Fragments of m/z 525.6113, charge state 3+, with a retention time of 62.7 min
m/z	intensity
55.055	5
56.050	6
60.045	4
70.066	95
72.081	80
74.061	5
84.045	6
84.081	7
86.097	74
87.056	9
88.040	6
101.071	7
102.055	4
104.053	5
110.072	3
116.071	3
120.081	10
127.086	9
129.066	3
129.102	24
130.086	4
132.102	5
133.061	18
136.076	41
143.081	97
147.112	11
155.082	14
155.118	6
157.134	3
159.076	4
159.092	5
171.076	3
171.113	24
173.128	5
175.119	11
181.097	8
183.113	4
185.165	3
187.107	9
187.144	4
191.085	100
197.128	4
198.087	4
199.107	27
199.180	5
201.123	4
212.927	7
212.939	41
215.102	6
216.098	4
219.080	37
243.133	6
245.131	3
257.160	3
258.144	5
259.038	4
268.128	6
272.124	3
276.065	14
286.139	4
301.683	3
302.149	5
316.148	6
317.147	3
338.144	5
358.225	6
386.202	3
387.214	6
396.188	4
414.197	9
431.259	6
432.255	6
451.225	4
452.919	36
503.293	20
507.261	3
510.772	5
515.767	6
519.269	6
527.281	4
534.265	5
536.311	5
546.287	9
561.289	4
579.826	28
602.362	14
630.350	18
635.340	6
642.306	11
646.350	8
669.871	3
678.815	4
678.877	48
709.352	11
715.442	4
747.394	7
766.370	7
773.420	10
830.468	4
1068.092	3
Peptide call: SMPTSGAIDIVAKER, 99%
Elemental formula: C66H115N19O23S; Calculated mass: 1573.8134 Da; Precursor mass error: -0.8 ppm; Matched intensity: 57%; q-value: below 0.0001; Protein match: phosphoglucomutase (alpha-D-glucose-1,6-bisphosphate-dependent) (CNAG_06313, J9W313); Position in protein: 326-340; Residues the ladder does not order: S1-M2, G6-I8, K13-E14
Fragment ions: 191.085 [a2], 70.066 [P immonium], 72.081 [V immonium], 86.097 [L/I immonium], 678.877 [y13^2], 219.080 [b2], 452.919 [y13^3], 579.826 [y11^2], 199.107 [internal PT], 171.113 [internal VA], 503.293 [y4], 630.350 [y12^2], 602.362 [y5], 175.119 [y1], 414.197 [internal PTSGA], 181.097 [internal PT-H2O], 101.071 [internal GA-CO], 84.081 [K-NH3 immonium], 268.128 [internal PTS-H2O], 88.040 [D immonium], 358.225 [y6^2], 432.255 [y3], 84.045 [E-H2O immonium], 536.311 [y10^2], 104.053 [M immonium], 258.144 [internal KE], 74.061 [T immonium], 216.098 [internal SGA], 102.055 [E immonium], 286.139 [internal PTS], 527.281 [internal PTSGAI], 198.087 [internal SGA-H2O], 830.468 [y7], 715.442 [y6], 60.045 [a1], 317.147 [internal TSGA], 301.683 [y5^2], 129.066 [internal GA], 669.871 [y13-H2O^2]

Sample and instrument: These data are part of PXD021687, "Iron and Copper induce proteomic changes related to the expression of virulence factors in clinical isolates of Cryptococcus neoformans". Organism(s): Cryptococcus neoformans VNI. Sample details: strain: clinical isolate 2807 (VNI); material: cytoplasmic protein extract of yeast cells; medium: minimal medium. Proteins were subjected to digestion with trypsin. Tandem mass spectra were obtained on Q Exactive HF.